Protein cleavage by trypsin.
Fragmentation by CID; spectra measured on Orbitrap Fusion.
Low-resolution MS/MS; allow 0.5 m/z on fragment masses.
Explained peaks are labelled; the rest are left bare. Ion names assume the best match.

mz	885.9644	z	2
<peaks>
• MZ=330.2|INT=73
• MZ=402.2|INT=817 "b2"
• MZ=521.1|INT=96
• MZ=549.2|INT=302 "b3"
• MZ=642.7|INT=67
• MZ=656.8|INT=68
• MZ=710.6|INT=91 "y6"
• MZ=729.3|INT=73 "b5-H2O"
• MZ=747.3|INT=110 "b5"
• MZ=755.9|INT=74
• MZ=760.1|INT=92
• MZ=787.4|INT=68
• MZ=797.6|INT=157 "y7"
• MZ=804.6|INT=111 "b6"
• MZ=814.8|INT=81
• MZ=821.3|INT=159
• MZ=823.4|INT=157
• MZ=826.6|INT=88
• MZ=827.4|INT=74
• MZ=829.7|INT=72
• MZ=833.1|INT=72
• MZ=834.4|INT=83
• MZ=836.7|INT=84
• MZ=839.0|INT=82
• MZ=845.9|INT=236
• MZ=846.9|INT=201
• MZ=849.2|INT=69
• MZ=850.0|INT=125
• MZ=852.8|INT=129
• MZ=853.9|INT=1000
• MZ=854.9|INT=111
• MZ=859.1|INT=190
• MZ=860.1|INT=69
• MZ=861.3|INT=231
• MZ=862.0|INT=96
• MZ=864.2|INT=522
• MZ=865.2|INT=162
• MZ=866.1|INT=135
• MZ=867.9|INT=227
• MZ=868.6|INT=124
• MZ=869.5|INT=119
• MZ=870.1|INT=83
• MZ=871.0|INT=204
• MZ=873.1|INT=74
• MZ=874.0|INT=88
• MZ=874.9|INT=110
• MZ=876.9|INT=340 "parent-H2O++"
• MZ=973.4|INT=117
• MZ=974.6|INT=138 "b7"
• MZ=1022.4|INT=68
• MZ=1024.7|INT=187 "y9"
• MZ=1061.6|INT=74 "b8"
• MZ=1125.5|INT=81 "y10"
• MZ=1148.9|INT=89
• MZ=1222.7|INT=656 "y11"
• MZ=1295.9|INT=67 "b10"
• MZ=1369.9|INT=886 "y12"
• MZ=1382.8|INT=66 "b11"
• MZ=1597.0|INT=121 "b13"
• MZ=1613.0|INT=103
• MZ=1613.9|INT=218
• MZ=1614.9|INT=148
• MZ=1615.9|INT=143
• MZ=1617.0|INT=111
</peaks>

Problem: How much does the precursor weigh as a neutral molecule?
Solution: Neutral mass: 1769.914 Da; formula: (m/z − 1.00728) × 2.

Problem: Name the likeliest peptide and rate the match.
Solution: [TMT6plex]-GDFPTGK[Acetyl]SSFSITR
Certainty: 0.99
Alternatives: n/a

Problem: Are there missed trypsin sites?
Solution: No missed cleavages.

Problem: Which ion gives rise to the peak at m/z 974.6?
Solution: Ion: b7. m/z: 974.6. Corresponds to the first 7 residues (GDFPTGK), charge 1+.

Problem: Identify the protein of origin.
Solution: Thyroid hormone receptor-associated protein 3 (THRAP3, Q9Y2W1), residues 552 to 565.